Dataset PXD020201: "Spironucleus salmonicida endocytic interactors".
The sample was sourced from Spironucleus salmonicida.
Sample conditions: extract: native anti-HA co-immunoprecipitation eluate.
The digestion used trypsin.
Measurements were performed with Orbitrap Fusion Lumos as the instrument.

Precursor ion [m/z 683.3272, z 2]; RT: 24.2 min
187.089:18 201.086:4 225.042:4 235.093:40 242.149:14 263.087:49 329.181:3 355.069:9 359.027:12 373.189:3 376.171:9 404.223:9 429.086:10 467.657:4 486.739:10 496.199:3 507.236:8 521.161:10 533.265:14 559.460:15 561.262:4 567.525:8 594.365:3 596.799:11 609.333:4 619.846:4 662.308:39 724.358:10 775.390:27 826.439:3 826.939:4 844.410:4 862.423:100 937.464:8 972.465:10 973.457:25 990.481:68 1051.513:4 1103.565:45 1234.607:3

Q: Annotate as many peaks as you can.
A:
- 404.223: y3
- 533.265: y4
- 662.308: y5
- 775.390: y6
- 862.423: y7
- 990.481: y8
- 1103.565: y9
- 1234.607: y10
- 263.087: b2
- 376.171: b3
- 844.410: y7-H2O
- 972.465: y8-H2O
- 973.457: y8-NH3
- 486.739: y8-H2O 2+
- 235.093: a2
- 242.149: internal IQ
- 329.181: internal IQS
- 373.189: internal MIQ

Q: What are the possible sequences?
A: MMIQSIEEQTR (0.99)

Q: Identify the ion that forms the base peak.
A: Ion: y7. m/z: 862.423. Corresponds to the last 7 residues (SIEEQTR), charge 1+.